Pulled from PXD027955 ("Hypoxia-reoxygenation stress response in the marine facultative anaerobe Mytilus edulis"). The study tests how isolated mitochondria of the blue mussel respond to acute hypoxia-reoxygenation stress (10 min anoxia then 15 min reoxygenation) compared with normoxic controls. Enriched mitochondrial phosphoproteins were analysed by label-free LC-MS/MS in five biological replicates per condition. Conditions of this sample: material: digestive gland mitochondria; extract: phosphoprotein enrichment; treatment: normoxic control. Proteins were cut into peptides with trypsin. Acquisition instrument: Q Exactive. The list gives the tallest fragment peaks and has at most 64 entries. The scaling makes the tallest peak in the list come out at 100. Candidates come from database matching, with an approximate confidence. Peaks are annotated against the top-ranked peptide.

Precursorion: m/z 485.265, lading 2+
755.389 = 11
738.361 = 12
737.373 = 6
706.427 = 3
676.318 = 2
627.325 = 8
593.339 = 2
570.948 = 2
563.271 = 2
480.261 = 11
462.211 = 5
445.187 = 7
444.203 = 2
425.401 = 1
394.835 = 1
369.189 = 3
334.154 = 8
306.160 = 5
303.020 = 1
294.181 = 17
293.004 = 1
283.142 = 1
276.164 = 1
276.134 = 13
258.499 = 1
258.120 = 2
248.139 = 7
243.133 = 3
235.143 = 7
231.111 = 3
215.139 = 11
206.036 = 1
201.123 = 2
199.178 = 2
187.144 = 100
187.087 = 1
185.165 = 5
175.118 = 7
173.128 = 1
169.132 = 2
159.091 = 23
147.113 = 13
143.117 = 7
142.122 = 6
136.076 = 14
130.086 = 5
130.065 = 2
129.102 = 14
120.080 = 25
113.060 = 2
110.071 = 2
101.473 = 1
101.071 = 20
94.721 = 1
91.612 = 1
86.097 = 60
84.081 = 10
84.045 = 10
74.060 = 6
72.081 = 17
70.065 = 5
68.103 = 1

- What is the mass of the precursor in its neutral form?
  968.515 Da, the result of (m/z minus 1.00728) times 2.

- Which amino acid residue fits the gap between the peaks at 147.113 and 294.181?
  For a gap of 147.068, the match is phenylalanine (F), with residue mass 147.068.

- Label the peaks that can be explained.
  74.06 → a1
84.05 → imm(Q-NH3)
84.08 → imm(K-NH3)
86.10 → imm(L/I)
101.07 → imm(Q)
120.08 → imm(F)
129.10 → y1-H2O
130.09 → y1-NH3
147.11 → y1
159.09 → imm(W)
187.14 → a2
215.14 → b2
248.14 → int QF-CO
276.13 → int QF
294.18 → y2
306.16 → int FW-CO
334.15 → int FW
462.21 → int QFW
480.26 → y3
627.33 → y4
738.36 → y5-NH3
755.39 → y5

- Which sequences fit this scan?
  TIQFWFK [99%]

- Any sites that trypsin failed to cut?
  Zero.

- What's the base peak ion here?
  m/z: 187.144 | Ion: a2 | Description: the first 2 residues (TI), charge 1+, minus CO

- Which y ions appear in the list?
  y1, y2, y3, y4 and y5.